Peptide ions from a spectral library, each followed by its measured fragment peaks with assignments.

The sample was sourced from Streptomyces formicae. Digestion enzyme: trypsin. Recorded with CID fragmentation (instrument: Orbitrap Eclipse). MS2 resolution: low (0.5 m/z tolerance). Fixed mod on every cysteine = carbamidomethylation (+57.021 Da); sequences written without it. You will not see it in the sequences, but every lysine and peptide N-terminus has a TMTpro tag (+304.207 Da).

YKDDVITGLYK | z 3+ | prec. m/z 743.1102
- m/z 450.2: 0.03
- m/z 451.3: 0.30 "y1+"
- m/z 468.2: 0.04 "b1+"
- m/z 508.4: 0.22 "b3++"
- m/z 508.9: 0.07
- m/z 565.2: 0.04
- m/z 565.8: 1.00 "b4++"
- m/z 566.4: 0.18
- m/z 575.9: 0.11
- m/z 576.3: 0.07
- m/z 604.7: 0.04
- m/z 614.4: 0.47 "y2+"
- m/z 615.0: 0.05
- m/z 615.5: 0.63 "b5++"
- m/z 657.8: 0.05
- m/z 658.3: 0.06
- m/z 671.3: 0.12
- m/z 671.9: 0.73 "b6++"
- m/z 672.4: 0.36
- m/z 688.9: 0.04
- m/z 689.4: 0.03
- m/z 690.4: 0.04
- m/z 690.8: 0.05
- m/z 691.3: 0.04
- m/z 697.0: 0.03
- m/z 698.3: 0.03
- m/z 700.4: 0.09
- m/z 700.9: 0.04
- m/z 701.6: 0.07
- m/z 701.9: 0.14
- m/z 706.4: 0.06
- m/z 708.0: 0.05
- m/z 708.3: 0.03
- m/z 713.5: 0.18 "b7-H2O++"
- m/z 714.0: 0.05
- m/z 716.5: 0.04
- m/z 717.4: 0.05
- m/z 718.0: 0.05
- m/z 722.5: 0.45 "b7++"
- m/z 723.1: 0.06
- m/z 725.5: 0.04
- m/z 727.5: 0.16 "y3+"
- m/z 728.5: 0.05 "y3+ isotope"
- m/z 729.5: 0.04
- m/z 731.3: 0.06
- m/z 750.9: 0.17 "b8++"
- m/z 751.4: 0.08
- m/z 784.5: 0.32 "y4+"
- m/z 785.4: 0.07 "y4+ isotope"
- m/z 785.8: 0.04
- m/z 793.3: 0.04
- m/z 793.7: 0.05
- m/z 794.1: 0.04
- m/z 798.8: 0.05
- m/z 799.4: 0.04
- m/z 807.5: 0.48 "b9++"
- m/z 808.0: 0.32
- m/z 855.5: 0.04
- m/z 855.9: 0.06
- m/z 880.4: 0.05
- m/z 884.4: 0.04
- m/z 885.6: 0.56 "y5+"
- m/z 886.2: 0.05
- m/z 886.6: 0.10
- m/z 887.1: 0.06
- m/z 887.4: 0.04
- m/z 889.0: 0.17 "b10++"
- m/z 889.4: 0.15
- m/z 897.5: 0.10
- m/z 897.9: 0.03
- m/z 898.3: 0.04
- m/z 906.3: 0.04
- m/z 962.5: 0.04
- m/z 998.1: 0.04
- m/z 998.6: 0.18 "y6+"
- m/z 999.2: 0.03
- m/z 999.6: 0.18
- m/z 1000.1: 0.04
- m/z 1025.6: 0.03
- m/z 1026.1: 0.03
- m/z 1026.6: 0.05
- m/z 1027.1: 0.06
- m/z 1028.2: 0.04
- m/z 1033.6: 0.14
- m/z 1034.1: 0.50
- m/z 1034.6: 0.40
- m/z 1035.1: 0.20
- m/z 1035.6: 0.87
- m/z 1036.1: 0.68
- m/z 1036.6: 0.50
- m/z 1037.1: 0.65
- m/z 1037.6: 0.29
- m/z 1044.6: 0.05
- m/z 1045.5: 0.04
- m/z 1049.6: 0.04
- m/z 1097.7: 0.28 "y7+"
- m/z 1098.6: 0.13 "y7+ isotope"
- m/z 1212.7: 0.12 "y8+"
- m/z 1213.8: 0.08 "y8+ isotope"
- m/z 1342.8: 0.05 "b6+"
Confidence: near certain, 99%